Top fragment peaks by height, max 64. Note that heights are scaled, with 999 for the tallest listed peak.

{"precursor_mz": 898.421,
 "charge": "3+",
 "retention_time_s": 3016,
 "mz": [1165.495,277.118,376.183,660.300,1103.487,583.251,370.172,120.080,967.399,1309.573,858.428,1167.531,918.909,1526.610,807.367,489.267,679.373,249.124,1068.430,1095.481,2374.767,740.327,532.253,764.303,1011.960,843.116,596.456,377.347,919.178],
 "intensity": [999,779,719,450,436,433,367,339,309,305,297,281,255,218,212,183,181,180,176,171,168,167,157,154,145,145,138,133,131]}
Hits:
1. FEVLPSGQPVLGC(+57.02)GSPTC(+57.02)FGAENGGR (confidence 90%)
Elemental formula: C115H177N33O38S2 | Calculated monoisotopic mass: 2692.2374 Da | Bond coverage: 9 of 25 | From protein: Warthog protein 1 (wrt-1, Q94128) | Neutral mass: 2692.241 Da
Fragment ions: y7 (660.300) | y8 +F (807.367) | y9 +C(+57.02) (967.399) | y11 +PT (1165.495) | y11^2 (583.251) | y15 (1526.610) | b2 +FE (277.118) | b3 +V (376.183) | b4 +L (489.267) | b8 (858.428) | a2 (249.124) | internal PSGQ (370.172) | imm F (120.080)

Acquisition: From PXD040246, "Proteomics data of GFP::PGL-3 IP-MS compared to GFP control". The sample comes from Caenorhabditis elegans. Sample conditions: material: embryos; treatment: heat stress (26 °C); extract: GFP-Trap immunoprecipitation. Digestion: trypsin. Fragmentation was carried out by HCD, with Orbitrap Exploris 480 as the instrument.